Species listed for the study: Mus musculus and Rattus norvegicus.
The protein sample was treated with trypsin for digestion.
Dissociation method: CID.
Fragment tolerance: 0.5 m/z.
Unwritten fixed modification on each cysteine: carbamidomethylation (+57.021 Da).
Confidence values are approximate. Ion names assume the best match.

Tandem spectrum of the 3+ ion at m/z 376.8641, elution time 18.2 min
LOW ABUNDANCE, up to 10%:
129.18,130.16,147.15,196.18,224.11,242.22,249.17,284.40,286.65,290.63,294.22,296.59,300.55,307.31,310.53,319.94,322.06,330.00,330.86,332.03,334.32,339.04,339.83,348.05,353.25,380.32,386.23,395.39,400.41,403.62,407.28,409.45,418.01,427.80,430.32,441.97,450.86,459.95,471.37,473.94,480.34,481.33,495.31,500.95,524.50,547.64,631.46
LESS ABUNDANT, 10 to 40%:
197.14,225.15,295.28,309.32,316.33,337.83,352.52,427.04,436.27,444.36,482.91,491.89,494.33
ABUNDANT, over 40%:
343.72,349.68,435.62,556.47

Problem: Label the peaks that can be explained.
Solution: 147.15 (y1); 294.22 (y2); 407.28 (y3); 494.33 (y4); 631.46 (y5); 316.33 (y5^2); 444.36 (y7^2); 296.59 (y7^3); 242.22 (b2); 225.15 (b2-NH3); 309.32 (b5-H2O^2); 482.91 (b8-H2O^2); 491.89 (b8^2 or y8-H2O^2); 495.31 (y4 M+1)

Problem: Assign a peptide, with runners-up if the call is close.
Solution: QLQQHSLM[Oxidation]K
Assignment confidence: very strong
Other possibilities: none found

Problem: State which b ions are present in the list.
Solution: b2.